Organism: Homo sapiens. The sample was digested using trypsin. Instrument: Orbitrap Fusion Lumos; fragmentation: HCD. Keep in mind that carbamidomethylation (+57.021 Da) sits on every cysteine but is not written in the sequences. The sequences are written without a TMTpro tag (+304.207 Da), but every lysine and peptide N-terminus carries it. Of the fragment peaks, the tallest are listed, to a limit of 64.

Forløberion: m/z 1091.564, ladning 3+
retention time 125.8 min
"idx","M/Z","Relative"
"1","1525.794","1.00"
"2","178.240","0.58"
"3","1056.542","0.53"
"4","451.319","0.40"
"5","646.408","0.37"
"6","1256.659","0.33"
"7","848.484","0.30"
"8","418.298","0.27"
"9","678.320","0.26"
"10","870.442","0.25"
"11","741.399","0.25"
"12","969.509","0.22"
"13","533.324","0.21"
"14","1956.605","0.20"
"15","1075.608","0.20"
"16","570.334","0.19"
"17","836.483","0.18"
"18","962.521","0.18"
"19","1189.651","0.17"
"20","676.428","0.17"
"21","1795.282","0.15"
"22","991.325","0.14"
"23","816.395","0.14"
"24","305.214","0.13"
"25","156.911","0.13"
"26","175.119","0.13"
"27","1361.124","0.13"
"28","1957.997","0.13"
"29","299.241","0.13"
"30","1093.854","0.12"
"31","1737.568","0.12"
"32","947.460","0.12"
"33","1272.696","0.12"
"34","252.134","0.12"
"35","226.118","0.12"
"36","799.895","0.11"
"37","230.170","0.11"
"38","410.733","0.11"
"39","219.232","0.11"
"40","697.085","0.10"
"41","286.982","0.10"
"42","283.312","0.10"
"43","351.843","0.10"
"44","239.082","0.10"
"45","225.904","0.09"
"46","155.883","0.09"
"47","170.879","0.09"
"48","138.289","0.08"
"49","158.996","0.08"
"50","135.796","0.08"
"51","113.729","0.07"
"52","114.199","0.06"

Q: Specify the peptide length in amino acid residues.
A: Number of residues: 27.

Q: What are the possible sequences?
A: LDLW[Oxidation]NLNNDTEVPTASISVEGNPALNR
Confidence: 90%

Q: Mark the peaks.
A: 175.119 y1 | 305.214 whole tag | 418.298 b1 | 533.324 b2 | 570.334 y5 | 646.408 b3 | 741.399 y7 | 848.484 b4 | 870.442 y8 | 962.521 b5 | 969.509 y9 | 1056.542 y10 | 1075.608 b6 | 1189.651 b7 | 1256.659 y12 | 1525.794 y15

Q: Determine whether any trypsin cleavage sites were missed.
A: None present.

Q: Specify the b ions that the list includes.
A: b1, b2, b3, b4, b5, b6 and b7.